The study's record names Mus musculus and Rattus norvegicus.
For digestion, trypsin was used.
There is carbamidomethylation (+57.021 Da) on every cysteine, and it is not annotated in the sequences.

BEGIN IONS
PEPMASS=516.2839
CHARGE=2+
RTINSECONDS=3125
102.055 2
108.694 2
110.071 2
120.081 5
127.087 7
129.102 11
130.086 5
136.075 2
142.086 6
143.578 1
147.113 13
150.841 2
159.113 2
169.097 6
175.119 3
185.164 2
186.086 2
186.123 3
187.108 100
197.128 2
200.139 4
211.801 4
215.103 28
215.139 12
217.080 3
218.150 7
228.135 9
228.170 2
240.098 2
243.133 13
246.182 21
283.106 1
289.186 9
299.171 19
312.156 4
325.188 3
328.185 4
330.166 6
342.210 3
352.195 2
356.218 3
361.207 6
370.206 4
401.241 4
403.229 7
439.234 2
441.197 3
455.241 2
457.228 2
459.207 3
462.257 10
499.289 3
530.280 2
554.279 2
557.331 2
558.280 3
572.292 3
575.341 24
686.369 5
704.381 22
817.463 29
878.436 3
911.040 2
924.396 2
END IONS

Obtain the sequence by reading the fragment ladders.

Precursor m/z = 516.2839, charge = 2+, neutral mass = 1030.553 Da.

Starting from water plus a proton (19.018), the y series reads from the C-terminus:
y1 147.113: +128.095 = K
y2 246.182: +99.069 = V
y3 361.207: +115.025 = D
y4 462.257: +101.050 = T
y5 575.341: +113.084 = L/I
y6 704.381: +129.040 = E
y7 817.463: +113.082 = L/I
From the last y ion to the whole peptide (MH+): 214.10 = possibly D + V (order not shown)

From a start of one proton (1.007), the b ions read from the N-terminal end:
b2 215.103: +214.096 = possibly D + V (order not shown)
b3 328.185: +113.082 = L/I
b4 457.228: +129.043 = E

These singly charged ions give only part of the sequence: [gap 214.096]LELTDVK. Each L may be isoleucine.

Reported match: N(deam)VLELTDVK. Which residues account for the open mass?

214.096 = N(deam)V (calculated 214.095)
Total: 1030.555 Da calculated, 1030.553 Da from the precursor.

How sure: 0.98
Explained peaks:
| m/z | ion |
|---|---|
| 102.055 | imm(E) |
| 129.102 | y1-H2O+ |
| 130.086 | y1-NH3+ |
| 147.113 | y1+ |
| 187.108 | a2+ |
| 197.128 | internal LT-H2O |
| 215.103 | b2+ |
| 215.139 | internal LT |
| 217.080 | internal TD |
| 228.170 | y2-H2O+ |
| 243.133 | internal LE |
| 246.182 | y2+ |
| 312.156 | internal LTD-H2O |
| 328.185 | b3+ |
| 330.166 | internal LTD |
| 356.218 | internal LEL |
| 361.207 | y3+ |
| 457.228 | b4+ |
| 459.207 | internal ELTD |
| 462.257 | y4+ |
| 557.331 | y5-H2O+ |
| 575.341 | y5+ |
| 686.369 | y6-H2O+ |
| 704.381 | y6+ |
| 817.463 | y7+ |